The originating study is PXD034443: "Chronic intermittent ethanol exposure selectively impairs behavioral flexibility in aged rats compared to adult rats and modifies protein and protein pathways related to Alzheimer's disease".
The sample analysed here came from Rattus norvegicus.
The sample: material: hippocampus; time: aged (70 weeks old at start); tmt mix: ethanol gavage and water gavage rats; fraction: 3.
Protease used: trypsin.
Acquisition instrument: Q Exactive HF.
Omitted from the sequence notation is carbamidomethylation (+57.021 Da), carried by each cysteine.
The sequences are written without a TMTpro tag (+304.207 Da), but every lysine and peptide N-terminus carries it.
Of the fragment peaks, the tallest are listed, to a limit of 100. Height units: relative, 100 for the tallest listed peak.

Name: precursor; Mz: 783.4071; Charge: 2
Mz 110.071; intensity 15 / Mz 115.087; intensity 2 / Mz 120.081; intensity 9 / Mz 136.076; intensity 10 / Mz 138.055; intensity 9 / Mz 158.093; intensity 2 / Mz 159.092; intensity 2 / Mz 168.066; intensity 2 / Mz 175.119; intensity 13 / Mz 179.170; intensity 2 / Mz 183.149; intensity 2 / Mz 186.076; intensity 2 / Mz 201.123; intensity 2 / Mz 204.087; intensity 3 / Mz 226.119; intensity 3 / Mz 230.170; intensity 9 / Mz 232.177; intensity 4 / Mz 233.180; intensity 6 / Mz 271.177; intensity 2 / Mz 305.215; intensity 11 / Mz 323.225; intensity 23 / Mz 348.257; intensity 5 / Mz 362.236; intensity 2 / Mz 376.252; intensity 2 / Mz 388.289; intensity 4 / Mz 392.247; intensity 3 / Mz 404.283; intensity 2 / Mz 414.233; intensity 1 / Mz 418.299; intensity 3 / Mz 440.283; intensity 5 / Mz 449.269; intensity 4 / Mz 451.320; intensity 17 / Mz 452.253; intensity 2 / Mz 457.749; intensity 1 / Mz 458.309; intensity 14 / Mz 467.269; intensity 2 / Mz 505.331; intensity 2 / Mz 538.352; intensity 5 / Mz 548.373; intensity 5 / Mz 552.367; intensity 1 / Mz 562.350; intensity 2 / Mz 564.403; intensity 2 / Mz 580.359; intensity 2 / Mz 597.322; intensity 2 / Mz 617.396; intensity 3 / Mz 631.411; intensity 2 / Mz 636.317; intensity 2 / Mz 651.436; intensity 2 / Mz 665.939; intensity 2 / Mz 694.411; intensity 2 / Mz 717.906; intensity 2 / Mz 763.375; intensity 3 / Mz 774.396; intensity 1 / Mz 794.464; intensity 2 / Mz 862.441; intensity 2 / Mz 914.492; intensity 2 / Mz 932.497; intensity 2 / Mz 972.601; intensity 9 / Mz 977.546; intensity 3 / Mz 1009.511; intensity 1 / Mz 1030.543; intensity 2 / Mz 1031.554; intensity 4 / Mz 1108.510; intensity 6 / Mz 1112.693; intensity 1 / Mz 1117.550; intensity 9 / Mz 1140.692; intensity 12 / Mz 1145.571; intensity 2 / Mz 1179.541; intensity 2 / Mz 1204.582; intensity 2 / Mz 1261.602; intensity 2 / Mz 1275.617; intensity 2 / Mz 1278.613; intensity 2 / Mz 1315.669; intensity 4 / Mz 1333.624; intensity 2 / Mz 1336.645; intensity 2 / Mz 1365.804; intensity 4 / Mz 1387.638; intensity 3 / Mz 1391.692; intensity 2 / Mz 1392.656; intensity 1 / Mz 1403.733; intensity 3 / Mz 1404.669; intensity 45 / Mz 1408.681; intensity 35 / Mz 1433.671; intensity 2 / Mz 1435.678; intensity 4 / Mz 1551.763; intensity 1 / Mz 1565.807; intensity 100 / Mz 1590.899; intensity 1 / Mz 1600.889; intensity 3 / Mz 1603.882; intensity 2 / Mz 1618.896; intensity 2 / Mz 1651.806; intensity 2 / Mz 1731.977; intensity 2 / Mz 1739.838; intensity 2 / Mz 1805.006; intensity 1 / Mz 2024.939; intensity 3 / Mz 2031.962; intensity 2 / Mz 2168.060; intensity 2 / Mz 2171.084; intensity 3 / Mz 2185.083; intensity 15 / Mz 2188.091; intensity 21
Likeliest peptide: GSPGCVMDAVLR
Estimated probability: 90%
Alternative assignments: none
Chemical formula: C59[13C]7H113N17[15N]2O20S2; Monoisotopic mass: 1564.8026 Da; Error: -1.9 ppm; Matched intensity: 31%; Backbone bonds with an ion: 8 of 11; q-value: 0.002; Residues the ladder does not order: P3-C5, M7-D8
Fragment matches: 158.093 = y1-NH3, 175.119 = y1, 271.177 = y2-NH3, 305.215 = cleaved tag, 362.236 = b1, 449.269 = b2, 458.309 = y4, 763.375 = b5, 774.396 = p-H2O²⁺, 862.441 = b6, 1108.510 = b8, 1117.550 = y10, 1179.541 = b9, 1204.582 = y11, 1278.613 = b10, 1391.692 = b11, 1565.807 = p